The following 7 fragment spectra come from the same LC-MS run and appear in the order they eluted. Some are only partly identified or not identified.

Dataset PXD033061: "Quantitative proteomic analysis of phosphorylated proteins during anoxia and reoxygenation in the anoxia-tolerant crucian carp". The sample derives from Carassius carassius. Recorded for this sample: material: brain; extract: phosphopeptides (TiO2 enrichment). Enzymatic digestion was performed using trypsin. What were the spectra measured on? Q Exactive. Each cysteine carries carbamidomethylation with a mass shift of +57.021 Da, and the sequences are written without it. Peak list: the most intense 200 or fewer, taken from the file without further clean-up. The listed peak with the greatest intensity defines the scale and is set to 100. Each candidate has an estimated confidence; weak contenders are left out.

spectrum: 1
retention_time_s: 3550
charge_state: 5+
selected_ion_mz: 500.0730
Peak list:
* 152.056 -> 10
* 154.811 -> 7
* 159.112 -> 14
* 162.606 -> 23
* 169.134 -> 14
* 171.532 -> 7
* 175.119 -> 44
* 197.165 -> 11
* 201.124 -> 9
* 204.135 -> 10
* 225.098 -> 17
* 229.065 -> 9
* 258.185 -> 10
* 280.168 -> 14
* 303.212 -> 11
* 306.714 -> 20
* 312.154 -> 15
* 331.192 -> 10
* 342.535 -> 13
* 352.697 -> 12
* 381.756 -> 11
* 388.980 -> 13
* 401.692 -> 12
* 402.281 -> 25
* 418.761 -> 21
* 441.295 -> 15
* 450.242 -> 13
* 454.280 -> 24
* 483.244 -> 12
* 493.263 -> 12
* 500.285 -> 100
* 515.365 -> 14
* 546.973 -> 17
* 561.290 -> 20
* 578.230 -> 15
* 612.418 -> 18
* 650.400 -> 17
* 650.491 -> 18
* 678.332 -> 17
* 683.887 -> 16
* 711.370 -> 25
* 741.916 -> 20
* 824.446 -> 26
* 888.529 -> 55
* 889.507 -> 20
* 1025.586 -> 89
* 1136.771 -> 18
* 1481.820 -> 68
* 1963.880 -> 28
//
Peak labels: y1+ +R (175.12), y2+ +K (303.21), y3+ +V (402.28), y4+ +L (515.37), y4++ (258.19), y5+ +P (612.42), y5++ (306.71), y7+ +FE (888.53), y8+ +H (1025.59), y8+++ (342.54), y11++ +LEV (683.89), y12+ +D (1481.82), b7-NH3++ (401.69), b12-NH3++ (678.33), internal IS (201.12), internal SH (225.10), internal PVD (312.15)
Rank 1: KISHEHSPVDLEVHFEPLVKR
Match confidence: 0.90

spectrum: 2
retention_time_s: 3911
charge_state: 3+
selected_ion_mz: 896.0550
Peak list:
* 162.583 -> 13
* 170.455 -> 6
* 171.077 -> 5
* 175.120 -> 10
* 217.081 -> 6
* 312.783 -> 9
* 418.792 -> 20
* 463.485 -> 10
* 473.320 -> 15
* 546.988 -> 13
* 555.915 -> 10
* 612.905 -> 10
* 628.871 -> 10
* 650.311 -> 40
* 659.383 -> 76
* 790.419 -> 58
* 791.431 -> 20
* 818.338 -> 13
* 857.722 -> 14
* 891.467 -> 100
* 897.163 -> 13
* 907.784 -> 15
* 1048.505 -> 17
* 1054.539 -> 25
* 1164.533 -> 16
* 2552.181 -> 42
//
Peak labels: y1+ +R (175.12), y4+ +GLK (473.32), y6+ +GE (659.38), y7+ +M (790.42), y8+ +T (891.47), y9+ +Y (1054.54), b2+ +ES (217.08)
Rank 1: ESGNS(+79.97)TMGRTSLDDTYTMGEGLKR
Match confidence: 0.30
Other candidates: ESGNSTMGRTS(+79.97)LDDTYTMGEGLKR (prob. 0.20); ESGNST(+79.97)MGRTSLDDTYTMGEGLKR (prob. 0.15); ESGNSTMGRT(+79.97)SLDDTYTMGEGLKR (prob. 0.10)
Same sequence; the site is what is uncertain.

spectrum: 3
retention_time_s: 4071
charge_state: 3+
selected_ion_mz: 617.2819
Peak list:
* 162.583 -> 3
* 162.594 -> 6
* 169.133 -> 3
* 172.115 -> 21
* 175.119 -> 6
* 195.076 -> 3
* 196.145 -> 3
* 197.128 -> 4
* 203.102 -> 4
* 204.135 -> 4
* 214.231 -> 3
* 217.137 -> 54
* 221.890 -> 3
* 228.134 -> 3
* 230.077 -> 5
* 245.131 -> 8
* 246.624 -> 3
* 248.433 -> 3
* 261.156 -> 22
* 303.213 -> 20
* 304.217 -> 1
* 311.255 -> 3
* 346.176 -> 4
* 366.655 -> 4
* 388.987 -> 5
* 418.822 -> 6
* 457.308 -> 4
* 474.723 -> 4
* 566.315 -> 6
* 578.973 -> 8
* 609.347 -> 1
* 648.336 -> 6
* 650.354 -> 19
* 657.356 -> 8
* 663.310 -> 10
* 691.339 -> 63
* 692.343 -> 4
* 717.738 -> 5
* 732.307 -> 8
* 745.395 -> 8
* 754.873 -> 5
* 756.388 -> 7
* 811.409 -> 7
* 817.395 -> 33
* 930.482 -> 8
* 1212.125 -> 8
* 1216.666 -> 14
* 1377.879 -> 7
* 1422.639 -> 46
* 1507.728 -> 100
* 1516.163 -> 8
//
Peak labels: y2+ +GK (204.14), y3+ +G (261.16), y7+ (691.34), y7++ (346.18), y12++ (663.31), b2+ +MI (245.13), y14-H3PO4+ (1507.73), a2+ (217.14), internal DGG (230.08), y7+ isotope (692.34)
Rank 1: MIIS(+79.97)PERHDPFADGGK
Match confidence: 0.90

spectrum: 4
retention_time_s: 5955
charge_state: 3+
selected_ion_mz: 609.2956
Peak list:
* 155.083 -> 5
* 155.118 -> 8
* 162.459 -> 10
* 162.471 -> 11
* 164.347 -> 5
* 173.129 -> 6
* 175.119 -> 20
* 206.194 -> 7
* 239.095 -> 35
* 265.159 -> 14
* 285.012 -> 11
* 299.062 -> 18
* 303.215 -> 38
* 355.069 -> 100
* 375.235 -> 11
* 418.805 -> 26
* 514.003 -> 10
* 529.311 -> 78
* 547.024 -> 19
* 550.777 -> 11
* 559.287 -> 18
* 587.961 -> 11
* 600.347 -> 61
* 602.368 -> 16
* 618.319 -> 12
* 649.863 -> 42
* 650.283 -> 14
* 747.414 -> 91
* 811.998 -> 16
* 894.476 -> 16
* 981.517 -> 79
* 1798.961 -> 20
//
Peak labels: y1+ +R (175.12), y2+ +K (303.22), y4+ +PE (529.31), y4++ (265.16), y5+ +A (600.35), y6+ +F (747.41), y7+ +F (894.48), y8+ +S (981.52), p-CH4SO+++ (587.96)
Rank 1: KM(+15.99)S(+79.97)AAFISFFAPEKR
Match confidence: 0.98

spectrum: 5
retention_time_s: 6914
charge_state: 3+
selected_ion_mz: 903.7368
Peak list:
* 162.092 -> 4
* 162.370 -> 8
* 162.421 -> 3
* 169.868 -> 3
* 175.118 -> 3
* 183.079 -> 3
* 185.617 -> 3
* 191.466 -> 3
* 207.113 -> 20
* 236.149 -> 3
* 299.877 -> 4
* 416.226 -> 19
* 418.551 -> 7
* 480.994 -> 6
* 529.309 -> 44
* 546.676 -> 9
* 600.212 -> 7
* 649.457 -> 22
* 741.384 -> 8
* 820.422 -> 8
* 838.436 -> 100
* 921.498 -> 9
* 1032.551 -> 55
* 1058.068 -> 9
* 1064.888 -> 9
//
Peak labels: y1+ +R (175.12), y4+ +PGS (416.23), y5+ +I (529.31), y7+ +PD (741.38), y8+ +P (838.44), y8-H2O+ (820.42), a2+ (207.11)
Rank 1: SFNNSSSSDLQHWVTT(+79.97)PPDIPGSR
Match confidence: 0.30
Other candidates: SFNNSSSSDLQHWVT(+79.97)TPPDIPGSR (prob. 0.15)
Same sequence; the site is what is uncertain.

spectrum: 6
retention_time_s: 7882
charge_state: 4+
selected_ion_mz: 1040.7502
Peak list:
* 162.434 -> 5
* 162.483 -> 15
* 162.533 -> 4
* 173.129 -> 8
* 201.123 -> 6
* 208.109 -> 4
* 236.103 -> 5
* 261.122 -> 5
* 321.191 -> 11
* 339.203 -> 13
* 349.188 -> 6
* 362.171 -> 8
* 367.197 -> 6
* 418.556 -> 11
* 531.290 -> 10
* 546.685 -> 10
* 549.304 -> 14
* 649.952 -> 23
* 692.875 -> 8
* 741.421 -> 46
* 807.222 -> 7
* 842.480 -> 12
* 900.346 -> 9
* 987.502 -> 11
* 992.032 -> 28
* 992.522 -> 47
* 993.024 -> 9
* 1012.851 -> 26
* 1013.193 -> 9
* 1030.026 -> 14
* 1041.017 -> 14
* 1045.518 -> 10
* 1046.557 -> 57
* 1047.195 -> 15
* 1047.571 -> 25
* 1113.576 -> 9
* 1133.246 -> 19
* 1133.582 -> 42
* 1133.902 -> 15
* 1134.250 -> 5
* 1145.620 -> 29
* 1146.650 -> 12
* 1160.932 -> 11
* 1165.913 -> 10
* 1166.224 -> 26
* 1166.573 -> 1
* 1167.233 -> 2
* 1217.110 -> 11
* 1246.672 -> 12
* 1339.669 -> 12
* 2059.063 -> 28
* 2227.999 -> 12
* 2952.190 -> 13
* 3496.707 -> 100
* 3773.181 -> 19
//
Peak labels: y7+ (741.42), y8+ +T (842.48), y10+ +GF (1046.56), y11+ +V (1145.62), y12+ +T (1246.67), y20+ (2059.06), y20++ (1030.03), y30+++ (1045.52), y33+++ +PYT (1165.91), b2+ +TV (201.12), a2+ (173.13), internal PYT (362.17), internal TPPA (367.20)
Rank 1: TVSS(+79.97)PIPYTPS(+79.97)PSSSRPISPGLSYASHTVGFTPPATLSR
Match confidence: 0.15
Other candidates: TVSS(+79.97)PIPYTPSPSSSRPIS(+79.97)PGLSYASHTVGFTPPATLSR (prob. 0.10); TVSS(+79.97)PIPYT(+79.97)PSPSSSRPISPGLSYASHTVGFTPPATLSR (prob. 0.10)
Same sequence; the site is what is uncertain.

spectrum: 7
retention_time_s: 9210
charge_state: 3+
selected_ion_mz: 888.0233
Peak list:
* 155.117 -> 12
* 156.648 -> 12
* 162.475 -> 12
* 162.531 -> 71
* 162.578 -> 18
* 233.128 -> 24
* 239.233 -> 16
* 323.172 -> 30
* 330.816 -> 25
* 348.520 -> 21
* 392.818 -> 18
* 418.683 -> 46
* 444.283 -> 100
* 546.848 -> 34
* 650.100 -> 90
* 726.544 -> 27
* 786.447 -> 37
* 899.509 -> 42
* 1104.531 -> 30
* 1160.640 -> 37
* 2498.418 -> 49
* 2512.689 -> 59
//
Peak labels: y4+ (444.28), y7+ +ENV (786.45), y8+ +I (899.51)
Rank 1: (-17.03)-QGSIDSDMEDS(+79.97)DCPYIENVPSIK
Match confidence: 0.20
Other candidates: (-17.03)-QGSIDS(+79.97)DMEDSDCPYIENVPSIK (prob. 0.15); (-17.03)-QGS(+79.97)IDSDMEDSDCPYIENVPSIK (prob. 0.10); (-17.03)-QGSIDSDMEDSDCPY(+79.97)IENVPSIK (prob. 0.10)
Same sequence; the site is what is uncertain.